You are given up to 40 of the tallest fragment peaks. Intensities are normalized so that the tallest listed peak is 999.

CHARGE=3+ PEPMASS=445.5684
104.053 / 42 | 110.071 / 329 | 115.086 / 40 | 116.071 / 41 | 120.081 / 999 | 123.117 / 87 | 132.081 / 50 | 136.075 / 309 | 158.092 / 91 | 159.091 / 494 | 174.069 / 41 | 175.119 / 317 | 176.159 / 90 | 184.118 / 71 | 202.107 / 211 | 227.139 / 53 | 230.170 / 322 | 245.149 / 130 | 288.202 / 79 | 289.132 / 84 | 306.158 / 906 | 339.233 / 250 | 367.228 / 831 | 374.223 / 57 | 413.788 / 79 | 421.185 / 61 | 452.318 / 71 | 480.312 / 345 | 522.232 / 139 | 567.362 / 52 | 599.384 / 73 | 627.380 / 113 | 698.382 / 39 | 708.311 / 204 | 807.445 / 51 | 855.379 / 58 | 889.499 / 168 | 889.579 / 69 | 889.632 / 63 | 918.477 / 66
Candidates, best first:
1. (+229.16)-HIFWTDMR (99%)
Theoretical neutral mass: 1333.6804 Da
Intensity explained: 77%
Bond coverage: 7 of 7
Protein match: WD repeat-containing protein 48 homolog (NEMVEDRAFT_v1g185249, A7S3I9)
Position in protein: 276-283
Protein's organism: Nematostella vectensis
Neutral mass: 1333.683 Da
Matched peaks: 104.053 imm M; 110.071 imm H; 120.081 imm F; 158.092 y1-NH3; 159.091 imm W; 175.119 y1; 184.118 b1++; 230.170 intact tag; 289.132 y2-NH3; 306.158 y2; 339.233 a1; 367.228 b1; 421.185 y3; 452.318 a2; 480.312 b2; 522.232 y4; 599.384 a3; 627.380 b3; 708.311 y5; 855.379 y6

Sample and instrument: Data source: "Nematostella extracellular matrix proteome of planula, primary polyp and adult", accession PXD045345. The biological material was derived from Nematostella vectensis. Experimental condition: material: decellularized mesoglea (extracellular matrix). The digesting enzyme was trypsin. Analysis was carried out on Q Exactive.